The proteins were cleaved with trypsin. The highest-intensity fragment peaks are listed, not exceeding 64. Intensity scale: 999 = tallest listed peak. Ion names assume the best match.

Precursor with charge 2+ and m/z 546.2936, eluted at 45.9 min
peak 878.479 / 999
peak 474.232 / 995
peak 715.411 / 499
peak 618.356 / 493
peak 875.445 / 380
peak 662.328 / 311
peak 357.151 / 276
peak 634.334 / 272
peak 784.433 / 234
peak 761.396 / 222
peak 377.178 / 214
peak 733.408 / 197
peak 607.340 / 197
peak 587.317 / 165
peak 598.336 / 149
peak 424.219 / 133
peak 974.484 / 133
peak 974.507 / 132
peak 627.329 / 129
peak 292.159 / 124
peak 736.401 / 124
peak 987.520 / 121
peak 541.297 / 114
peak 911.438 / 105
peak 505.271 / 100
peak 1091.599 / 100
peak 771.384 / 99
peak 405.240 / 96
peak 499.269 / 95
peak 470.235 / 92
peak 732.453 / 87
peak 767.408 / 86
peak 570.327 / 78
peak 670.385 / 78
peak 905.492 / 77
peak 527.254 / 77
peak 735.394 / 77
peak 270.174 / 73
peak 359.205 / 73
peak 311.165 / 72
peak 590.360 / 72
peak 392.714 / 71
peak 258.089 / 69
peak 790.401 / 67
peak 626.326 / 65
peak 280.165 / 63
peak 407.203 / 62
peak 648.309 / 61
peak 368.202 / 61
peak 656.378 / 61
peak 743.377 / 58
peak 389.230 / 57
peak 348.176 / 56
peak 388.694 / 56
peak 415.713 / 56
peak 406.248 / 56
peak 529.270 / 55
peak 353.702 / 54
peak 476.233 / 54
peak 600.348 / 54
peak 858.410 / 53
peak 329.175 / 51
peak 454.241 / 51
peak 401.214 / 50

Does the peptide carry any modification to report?
Yes, carbamidomethylation on C7.

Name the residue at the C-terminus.
Residue: valine (V).

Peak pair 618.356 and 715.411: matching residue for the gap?
The gap is 97.055, which matches proline (P), residue mass 97.053.

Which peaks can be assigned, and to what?
474.232 y4; 587.317 y5; 878.479 y7; 377.178 b3; 505.271 b4; 618.356 b5; 715.411 b6; 875.445 b7; 974.507 b8; 600.348 b5-H2O; 858.410 b7-NH3; 590.360 a5; 258.089 PC(cam) internal; 499.269 KLPC(cam) internal

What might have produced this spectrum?
NVYKLPC(cam)VV
Confidence in the match: firm, 99%

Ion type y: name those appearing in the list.
y4, y5 and y7.

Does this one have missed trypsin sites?
1 skipped, after K4.